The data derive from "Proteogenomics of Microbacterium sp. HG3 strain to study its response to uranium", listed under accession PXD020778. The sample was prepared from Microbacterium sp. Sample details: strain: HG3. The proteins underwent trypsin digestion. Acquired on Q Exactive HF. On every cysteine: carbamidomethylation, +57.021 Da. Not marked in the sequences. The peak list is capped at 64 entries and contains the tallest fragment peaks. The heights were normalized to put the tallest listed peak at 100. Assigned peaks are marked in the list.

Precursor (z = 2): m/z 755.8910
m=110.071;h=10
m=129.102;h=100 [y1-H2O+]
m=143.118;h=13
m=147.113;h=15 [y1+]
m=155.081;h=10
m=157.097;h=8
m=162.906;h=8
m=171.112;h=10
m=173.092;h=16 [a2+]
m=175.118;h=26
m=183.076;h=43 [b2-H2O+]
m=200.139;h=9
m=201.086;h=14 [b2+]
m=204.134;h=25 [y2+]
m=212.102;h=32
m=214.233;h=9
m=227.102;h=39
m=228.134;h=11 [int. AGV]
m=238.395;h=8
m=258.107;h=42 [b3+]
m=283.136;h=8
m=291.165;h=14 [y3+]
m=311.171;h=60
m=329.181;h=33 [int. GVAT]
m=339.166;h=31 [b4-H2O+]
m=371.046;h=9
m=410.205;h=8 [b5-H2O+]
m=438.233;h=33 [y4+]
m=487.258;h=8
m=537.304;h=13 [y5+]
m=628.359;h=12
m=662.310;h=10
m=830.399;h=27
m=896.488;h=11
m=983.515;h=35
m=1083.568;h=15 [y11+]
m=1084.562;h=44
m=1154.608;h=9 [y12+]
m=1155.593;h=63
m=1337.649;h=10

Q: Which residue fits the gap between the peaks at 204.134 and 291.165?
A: Taking the difference yields 87.031, in agreement with serine (S), residue mass 87.032.

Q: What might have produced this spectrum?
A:
#1 EAGVATSTASVVFSGK [firm, 99%]

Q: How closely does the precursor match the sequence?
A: theoretical_mz=755.8910; error=0.0 ppm.

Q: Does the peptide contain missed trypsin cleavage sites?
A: Missed sites: 0.

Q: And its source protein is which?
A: LacI family transcriptional regulator (F6W70_16560, A0AAD3WZR7, Microbacterium maritypicum), residues 18 to 33 (not unique: other genes encoding it, 3).

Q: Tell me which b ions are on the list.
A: b2 and b3.